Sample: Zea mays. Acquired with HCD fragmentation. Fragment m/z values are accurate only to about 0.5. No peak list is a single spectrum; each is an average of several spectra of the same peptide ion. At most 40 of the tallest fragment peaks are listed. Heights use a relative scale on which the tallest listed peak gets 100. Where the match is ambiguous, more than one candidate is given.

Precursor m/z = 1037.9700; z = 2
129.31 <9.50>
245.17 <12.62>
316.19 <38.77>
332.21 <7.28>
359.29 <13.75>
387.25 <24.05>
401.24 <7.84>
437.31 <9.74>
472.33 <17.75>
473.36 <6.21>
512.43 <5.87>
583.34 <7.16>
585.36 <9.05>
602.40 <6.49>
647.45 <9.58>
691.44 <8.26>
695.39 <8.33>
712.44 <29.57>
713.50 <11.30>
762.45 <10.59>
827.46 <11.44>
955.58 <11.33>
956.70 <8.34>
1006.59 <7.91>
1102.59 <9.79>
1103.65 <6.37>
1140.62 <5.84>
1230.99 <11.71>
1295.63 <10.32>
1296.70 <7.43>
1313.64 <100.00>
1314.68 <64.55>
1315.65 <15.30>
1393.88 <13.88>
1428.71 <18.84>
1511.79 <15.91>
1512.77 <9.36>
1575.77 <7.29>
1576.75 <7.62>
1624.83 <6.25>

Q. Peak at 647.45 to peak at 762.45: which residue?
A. Here the gap is 115.00, a match for aspartate (D) with its residue mass of 115.03.

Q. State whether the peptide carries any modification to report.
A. Affirmative: oxidation on M6.

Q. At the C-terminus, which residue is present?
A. That is arginine (R).

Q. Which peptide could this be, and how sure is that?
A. APFALM(+15.99)DPNFQDQFFDR - high

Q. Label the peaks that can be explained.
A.
ion	m/z
y_3	437.31
y_5	712.44
y_6	827.46
y_7	955.58
y_8	1102.59
y_10	1313.64
y_11	1428.71
y_12	1575.77
b_3	316.19
b_4	387.25
b_6	647.45
b_7	762.45
y_5-NH3	695.39
y_10-H2O	1295.63
a_4	359.29
a_5	472.33
y_5 isotope	713.50
y_7 isotope	956.70
y_10 isotope	1314.68
y_12 isotope	1576.75

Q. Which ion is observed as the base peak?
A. mz=1313.64; ion=y_10; description=the last 10 residues (PNFQDQFFDR), charge 1+

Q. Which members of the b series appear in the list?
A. b3, b4, b6 and b7.

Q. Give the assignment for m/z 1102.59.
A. The peak at m/z 1102.59 belongs to y_8, i.e. the last 8 residues (FQDQFFDR), charge 1+.